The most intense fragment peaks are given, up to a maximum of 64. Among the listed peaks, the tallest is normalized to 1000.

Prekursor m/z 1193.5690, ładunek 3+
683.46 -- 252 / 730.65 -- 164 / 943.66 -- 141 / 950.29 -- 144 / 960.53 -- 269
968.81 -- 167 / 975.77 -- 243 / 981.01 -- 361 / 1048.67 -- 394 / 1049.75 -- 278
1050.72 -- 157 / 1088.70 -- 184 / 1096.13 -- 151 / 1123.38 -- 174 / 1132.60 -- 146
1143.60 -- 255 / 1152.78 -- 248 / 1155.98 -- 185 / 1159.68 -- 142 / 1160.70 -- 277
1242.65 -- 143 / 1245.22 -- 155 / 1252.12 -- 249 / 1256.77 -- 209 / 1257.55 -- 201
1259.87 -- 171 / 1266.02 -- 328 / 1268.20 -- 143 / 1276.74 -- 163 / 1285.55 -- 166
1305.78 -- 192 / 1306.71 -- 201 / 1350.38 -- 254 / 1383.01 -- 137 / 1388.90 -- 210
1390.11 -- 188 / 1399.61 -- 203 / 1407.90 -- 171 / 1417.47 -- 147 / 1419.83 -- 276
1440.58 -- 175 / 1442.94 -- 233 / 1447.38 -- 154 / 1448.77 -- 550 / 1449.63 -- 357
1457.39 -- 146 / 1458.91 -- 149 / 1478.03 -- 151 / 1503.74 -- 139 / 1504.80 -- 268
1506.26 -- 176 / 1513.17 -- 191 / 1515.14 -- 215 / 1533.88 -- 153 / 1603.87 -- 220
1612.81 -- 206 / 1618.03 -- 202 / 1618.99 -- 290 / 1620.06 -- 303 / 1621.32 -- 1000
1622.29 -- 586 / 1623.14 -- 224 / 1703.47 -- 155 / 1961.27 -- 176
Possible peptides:
- TNERSAATEWLEN(deam)DTIQSLLKEHLDETDYR (prob. 0.70)
- TNERSAATEWLENDTIQ(deam)SLLKEHLDETDYR (prob. 0.15)
Localization is not certain.
Protein's organism: Haloferax volcanii | Measured neutral mass: 3577.685 Da
Matched peaks (top candidate):
  683.46 y5
  1048.67 y8
  1305.78 y10
  1618.99 y13
  1096.13 y18++
  1618.03 y27++
  730.65 b7
  960.53 b9
  1259.87 b11
  1388.90 b12
  1503.74 b13
  1266.02 b22++
  1448.77 b25++
  1621.32 b28++
  1159.68 y9-H2O
  943.66 b9-NH3
  1242.65 b11-NH3
  981.01 b17++ or y16++
  1160.70 y19++ or y9-NH3
  1049.75 y8 iso1
  1620.06 y13 iso1

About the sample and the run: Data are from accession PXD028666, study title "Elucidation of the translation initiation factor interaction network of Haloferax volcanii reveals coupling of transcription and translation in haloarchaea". Sample source (organism): Haloferax volcanii. Experimental condition: material: cytoplasmic extract, nickel affinity eluate; extract: His6-tag co-affinity isolation, tryptic digest. Peptides were generated by digestion with trypsin. The measurements used LTQ Orbitrap Velos as the mass spectrometer and CID for fragmentation. MS2 resolution: low (0.5 m/z tolerance).